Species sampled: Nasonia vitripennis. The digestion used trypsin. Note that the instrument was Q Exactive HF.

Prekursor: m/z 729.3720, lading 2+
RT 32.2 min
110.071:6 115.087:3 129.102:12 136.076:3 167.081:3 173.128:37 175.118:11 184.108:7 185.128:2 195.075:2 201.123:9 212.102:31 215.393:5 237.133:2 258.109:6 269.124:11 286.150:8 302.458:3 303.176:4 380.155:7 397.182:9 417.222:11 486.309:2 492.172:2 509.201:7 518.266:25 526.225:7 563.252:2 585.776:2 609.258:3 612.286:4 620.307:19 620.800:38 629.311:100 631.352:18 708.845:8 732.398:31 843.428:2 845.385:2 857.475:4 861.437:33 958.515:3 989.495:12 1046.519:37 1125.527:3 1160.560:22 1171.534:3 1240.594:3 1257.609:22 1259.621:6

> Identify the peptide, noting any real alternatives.
1. SLPNGQETLTNQR | 99%

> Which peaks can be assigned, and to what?
173.128 a2
175.118 y1
184.108 int(PN-CO)
201.123 b2
212.102 int(PN)
258.109 int(QE)
269.124 int(PNG)
286.150 y2-NH3
303.176 y2
397.182 int(PNGQ)
417.222 y3
518.266 y4
526.225 int(PNGQE)
620.307 y11-H2O++
620.800 y11-NH3++
629.311 y11++
631.352 y5
732.398 y6
843.428 y7-H2O
861.437 y7
989.495 y8
1046.519 y9
1160.560 y10
1240.594 y11-NH3
1257.609 y11

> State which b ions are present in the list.
b2.

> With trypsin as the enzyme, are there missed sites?
Zero missed sites.

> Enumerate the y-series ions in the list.
y1, y2, y3, y4, y5, y6, y7, y8, y9, y10 and y11.

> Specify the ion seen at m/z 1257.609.
The ion y11 gives the peak at m/z 1257.609; it corresponds to the last 11 residues (PNGQETLTNQR), charge 1+.